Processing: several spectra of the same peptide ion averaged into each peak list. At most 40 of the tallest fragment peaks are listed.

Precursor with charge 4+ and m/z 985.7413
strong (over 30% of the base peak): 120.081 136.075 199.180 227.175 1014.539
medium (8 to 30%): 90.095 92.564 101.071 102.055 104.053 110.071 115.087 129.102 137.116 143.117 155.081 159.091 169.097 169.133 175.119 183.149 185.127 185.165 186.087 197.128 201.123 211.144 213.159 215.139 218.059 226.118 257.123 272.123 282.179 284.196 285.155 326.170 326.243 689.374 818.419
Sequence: IIVAC(+57.02)GGAVATSTMAAEEIKELCQN(+0.98)HNIPVELIQC(+57.02)R
ID confidence: unlikely
Other contenders: IIVAC(+57.02)GGAVATSTMAAEEIKELCQNHN(+0.98)IPVELIQC(+57.02)R (unlikely)
The site of the modification is ambiguous.
Peak identities for the first candidate:
  199.18 a2
  227.18 b2
  1014.54 y8
  110.07 immonium H
  175.12 y1
  326.24 b3
  101.07 immonium Q
  197.13 internal-PV
  183.15 internal-IP-28
  689.37 y5
  326.17 internal-PVE
  102.06 immonium E
  186.09 internal-GGA
  185.17 internal-IV-28
  818.42 y6
  284.20 internal-IVA
  272.12 internal-AAE
  169.13 internal-PV-28
  211.14 internal-IP
  285.16 internal-GGAV
  104.05 immonium M
  213.16 internal-IV
  218.06 internal-C(+57.02)G

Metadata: Species: Escherichia coli. Acquired with HCD fragmentation.